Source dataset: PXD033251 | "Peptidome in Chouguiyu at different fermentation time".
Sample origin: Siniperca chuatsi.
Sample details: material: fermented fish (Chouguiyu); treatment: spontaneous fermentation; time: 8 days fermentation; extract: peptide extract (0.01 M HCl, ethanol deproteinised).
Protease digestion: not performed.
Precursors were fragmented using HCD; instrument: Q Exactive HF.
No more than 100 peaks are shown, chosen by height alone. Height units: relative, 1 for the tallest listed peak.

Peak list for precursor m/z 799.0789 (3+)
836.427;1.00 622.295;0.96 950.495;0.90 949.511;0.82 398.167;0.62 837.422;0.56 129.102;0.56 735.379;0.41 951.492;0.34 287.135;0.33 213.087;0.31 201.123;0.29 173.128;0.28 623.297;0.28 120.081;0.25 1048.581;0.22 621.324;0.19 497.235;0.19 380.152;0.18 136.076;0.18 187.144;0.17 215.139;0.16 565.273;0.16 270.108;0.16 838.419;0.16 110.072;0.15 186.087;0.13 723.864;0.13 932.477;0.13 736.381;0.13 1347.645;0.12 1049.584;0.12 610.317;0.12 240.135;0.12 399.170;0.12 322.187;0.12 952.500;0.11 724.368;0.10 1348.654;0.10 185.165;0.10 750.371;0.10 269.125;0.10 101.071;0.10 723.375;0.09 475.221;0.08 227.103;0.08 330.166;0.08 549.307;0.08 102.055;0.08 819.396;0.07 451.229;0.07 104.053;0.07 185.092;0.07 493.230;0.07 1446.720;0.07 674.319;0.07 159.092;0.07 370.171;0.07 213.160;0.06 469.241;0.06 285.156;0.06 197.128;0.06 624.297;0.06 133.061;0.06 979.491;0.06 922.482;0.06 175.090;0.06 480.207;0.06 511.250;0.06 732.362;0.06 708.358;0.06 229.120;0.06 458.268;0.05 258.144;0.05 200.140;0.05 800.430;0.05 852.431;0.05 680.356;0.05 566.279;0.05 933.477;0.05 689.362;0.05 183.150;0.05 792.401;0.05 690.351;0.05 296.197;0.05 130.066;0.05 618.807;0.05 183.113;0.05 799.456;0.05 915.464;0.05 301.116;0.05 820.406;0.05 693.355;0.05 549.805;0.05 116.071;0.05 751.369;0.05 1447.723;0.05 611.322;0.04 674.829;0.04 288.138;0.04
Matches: {"SLEKSYELPDGQVITIGNERF": "99%"}
Modifications: none; Backbone bonds with an ion: 12 of 20; Measured neutral mass: 2394.215 Da; Residues whose order the peaks leave open: S1-L2, K4-Y6, E7-L8, P9-Q12, R20-F21
Identified fragments: 836.427: y7; 622.295: y5; 949.511: y8; 398.167: internal PDGQ; 735.379: y6; 213.087: internal PD; 201.123: b2; 173.128: a2; 623.297: y5 iso1; 120.081: F immonium; 1048.581: y9; 497.235: internal PDGQV; 136.076: Y immonium; 187.144: internal IT-CO; 215.139: internal IT; 565.273: y4; 270.108: internal PDG; 186.087: internal GQ; 723.864: b13++; 932.477: b8-H2O; 736.381: y6 iso1; 1347.645: b12; 1049.584: y9 iso1; 610.317: internal PDGQVI; 240.135: internal EK-H2O; 399.170: internal PDGQ iso1; 322.187: y2; 724.368: b13++ iso1; 1348.654: b12 iso1; 185.165: internal VI-CO; 101.071: Q immonium; 723.375: y13++; 330.166: b3; 102.055: E immonium; 819.396: b7-H2O; 451.229: y3; 185.092: internal PD-CO; 493.230: internal SYEL; 1446.720: b13; 674.319: b12++; 213.160: internal VI; 285.156: internal GQV; 197.128: internal IT-H2O; 624.297: y5 iso2; 708.358: b6; 258.144: internal EK; 566.279: y4 iso1; 933.477: b8-H2O iso1; 689.362: y18+++; 690.351: b6-H2O; 183.113: b2-H2O; 301.116: internal DGQ; 820.406: b7-H2O iso1; 1447.723: b13 iso1; 611.322: internal PDGQVI iso1